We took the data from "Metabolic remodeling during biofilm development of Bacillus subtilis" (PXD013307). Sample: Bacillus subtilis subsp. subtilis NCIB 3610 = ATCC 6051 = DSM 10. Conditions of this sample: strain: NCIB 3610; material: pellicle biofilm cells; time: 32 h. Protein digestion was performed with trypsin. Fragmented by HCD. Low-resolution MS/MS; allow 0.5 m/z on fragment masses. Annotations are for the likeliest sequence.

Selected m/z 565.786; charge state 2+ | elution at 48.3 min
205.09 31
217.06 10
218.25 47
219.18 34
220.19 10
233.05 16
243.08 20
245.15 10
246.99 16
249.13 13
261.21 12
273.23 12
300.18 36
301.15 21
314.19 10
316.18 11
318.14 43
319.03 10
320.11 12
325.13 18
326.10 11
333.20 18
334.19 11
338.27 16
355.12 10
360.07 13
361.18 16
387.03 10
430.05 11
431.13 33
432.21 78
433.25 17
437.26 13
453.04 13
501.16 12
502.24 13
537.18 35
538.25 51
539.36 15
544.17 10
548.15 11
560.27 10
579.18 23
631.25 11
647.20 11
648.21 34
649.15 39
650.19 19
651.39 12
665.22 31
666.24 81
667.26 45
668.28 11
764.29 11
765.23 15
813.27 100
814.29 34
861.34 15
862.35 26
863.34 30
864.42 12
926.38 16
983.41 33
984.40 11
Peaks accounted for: 261.21 is y2 +NK; 432.21 is y4 +NG; 579.18 is y5 +F; 666.24 is y6 +S; 813.27 is y7 +F; 926.38 is y8 +I; 983.41 is y9 +G; 205.09 is b2 +FG; 243.08 is y2-H2O; 437.26 is a4; 300.18 is y3-H2O or b3-H2O; 318.14 is y3 or b3; 433.25 is y4+i; 667.26 is y6+i; 814.29 is y7+i
Peptide: FGIFSFNGNK (firm, 99%)
Mods: none; Theoretical neutral mass: 1129.5556 Da; Intensity explained: 40%; Cleavages seen: 7 of 9